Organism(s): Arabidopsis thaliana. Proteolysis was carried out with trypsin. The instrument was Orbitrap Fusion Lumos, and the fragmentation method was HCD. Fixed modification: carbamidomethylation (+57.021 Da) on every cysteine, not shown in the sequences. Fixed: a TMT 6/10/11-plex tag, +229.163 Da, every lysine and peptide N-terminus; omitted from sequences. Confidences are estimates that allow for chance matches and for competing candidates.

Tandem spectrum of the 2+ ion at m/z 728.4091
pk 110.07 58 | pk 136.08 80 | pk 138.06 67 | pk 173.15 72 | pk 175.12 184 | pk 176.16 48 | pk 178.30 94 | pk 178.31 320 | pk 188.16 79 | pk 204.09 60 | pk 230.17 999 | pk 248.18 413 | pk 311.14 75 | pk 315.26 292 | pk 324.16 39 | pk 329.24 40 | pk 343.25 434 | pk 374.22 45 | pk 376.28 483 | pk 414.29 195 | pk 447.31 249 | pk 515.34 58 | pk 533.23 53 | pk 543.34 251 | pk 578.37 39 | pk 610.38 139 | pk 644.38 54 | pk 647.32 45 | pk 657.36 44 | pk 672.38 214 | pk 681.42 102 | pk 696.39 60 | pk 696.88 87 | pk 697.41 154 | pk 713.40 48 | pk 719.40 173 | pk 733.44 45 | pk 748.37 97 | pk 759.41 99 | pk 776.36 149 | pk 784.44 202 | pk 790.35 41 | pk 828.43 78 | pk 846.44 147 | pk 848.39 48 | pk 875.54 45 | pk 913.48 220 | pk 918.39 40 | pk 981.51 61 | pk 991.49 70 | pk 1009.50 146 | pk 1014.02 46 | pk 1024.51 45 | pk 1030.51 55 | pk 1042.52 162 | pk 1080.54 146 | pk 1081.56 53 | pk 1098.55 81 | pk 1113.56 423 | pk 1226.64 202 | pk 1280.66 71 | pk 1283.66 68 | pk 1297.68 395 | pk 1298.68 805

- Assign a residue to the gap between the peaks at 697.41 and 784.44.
  They sit 87.03 apart, and that matches serine (S) (residue mass 87.03).

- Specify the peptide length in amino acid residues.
  A total of 9 residues.

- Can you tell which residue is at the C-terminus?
  Lysine (K)

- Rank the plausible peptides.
  LAEESSYAK
Probability: 0.99
Also possible: none

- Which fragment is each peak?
  intact tag: 230.17
y1: 376.28
b1: 343.25
y8: 1113.56
a1: 315.26
b3: 543.34
y2: 447.31
y6: 913.48
b4: 672.38
y5: 784.44
b2: 414.29
precursor-H2O++: 719.40
y7: 1042.52
y4: 697.41
b6: 846.44
b8: 1080.54
b7: 1009.50
y3: 610.38
b5: 759.41
immonium Y: 136.08
b6-H2O: 828.43
b7-H2O: 991.49
a7: 981.51
a3: 515.34
a4: 644.38
y7-H2O: 1024.51

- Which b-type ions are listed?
  b1, b2, b3, b4, b5, b6, b7 and b8.

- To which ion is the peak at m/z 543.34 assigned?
  The ion b3 gives the peak at m/z 543.34; it corresponds to the first 3 residues (LAE), charge 1+.